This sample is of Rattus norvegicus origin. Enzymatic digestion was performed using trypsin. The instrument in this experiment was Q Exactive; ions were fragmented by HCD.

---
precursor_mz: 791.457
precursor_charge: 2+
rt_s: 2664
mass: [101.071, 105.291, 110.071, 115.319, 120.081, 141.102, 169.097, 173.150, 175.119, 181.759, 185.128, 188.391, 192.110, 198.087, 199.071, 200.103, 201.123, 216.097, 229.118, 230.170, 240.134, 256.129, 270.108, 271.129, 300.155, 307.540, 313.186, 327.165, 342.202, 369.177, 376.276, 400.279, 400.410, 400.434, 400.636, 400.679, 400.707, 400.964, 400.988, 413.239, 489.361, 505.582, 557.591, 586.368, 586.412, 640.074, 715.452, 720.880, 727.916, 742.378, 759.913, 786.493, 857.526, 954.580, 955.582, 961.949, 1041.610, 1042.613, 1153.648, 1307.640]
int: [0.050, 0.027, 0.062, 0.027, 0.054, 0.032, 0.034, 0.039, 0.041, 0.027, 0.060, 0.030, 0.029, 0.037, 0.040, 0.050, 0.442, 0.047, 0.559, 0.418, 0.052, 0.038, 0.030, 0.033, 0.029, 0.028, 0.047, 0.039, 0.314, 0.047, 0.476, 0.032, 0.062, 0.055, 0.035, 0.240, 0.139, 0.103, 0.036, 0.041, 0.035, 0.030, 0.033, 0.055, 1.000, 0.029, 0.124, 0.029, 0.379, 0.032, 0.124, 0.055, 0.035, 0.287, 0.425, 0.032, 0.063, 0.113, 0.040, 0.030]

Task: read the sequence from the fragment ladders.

The precursor has m/z 791.457 and charge 2+, which gives a neutral mass of 1580.899 Da.

The y series is read from the C-terminus and starts from water plus a proton (19.018):
y1 376.276: +357.258 = K(+229.16)
y2 489.361: +113.085 = L/I
y3 586.412: +97.051 = P
y4 715.452: +129.040 = E
y5 786.493: +71.041 = A
y6 857.526: +71.033 = A
y7 954.580: +97.054 = P
y8 1041.610: +87.030 = S
From the end of the y ladder to the whole peptide (MH+): 540.30 = an unresolved gap

b ions in order from the N-terminus, measured from a proton (1.007):
b2 229.118: +228.111 = a gap (could be D + L/I, or E + V, or M + P, in either order)
b3 342.202: +113.084 = L/I
b4 413.239: +71.037 = A

From b 413.239, y 1041.610 and the neutral mass: 128.07 = Q

Partial sequence: [228.111]LAQSPAAEPLK[TMT6plex]. L is written for L/I.

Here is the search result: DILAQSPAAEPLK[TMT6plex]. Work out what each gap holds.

Gap 228.111 -> DI (228.111)
Calculated mass 1580.898 Da; observed 1580.899 Da.

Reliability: very high
Explained peaks:
| m/z | ion |
|---|---|
| 376.28 | y1+ |
| 489.36 | y2+ |
| 586.41 | y3+ |
| 715.45 | y4+ |
| 786.49 | y5+ |
| 857.53 | y6+ |
| 954.58 | y7+ |
| 1041.61 | y8+ |
| 229.12 | b2+ |
| 342.20 | b3+ |
| 413.24 | b4+ |
| 201.12 | a2+ |
| 141.10 | internal PA-CO |
| 169.10 | internal PA |
| 185.13 | internal LA |
| 198.09 | internal QS-H2O |
| 200.10 | internal AQ |
| 216.10 | internal QS |
| 240.13 | internal PAA |
| 256.13 | internal SPA |
| 313.19 | internal LAQ |
| 327.17 | internal SPAA |
| 369.18 | internal PAAE |
| 101.07 | immonium Q |
| 230.17 | cleaved tag |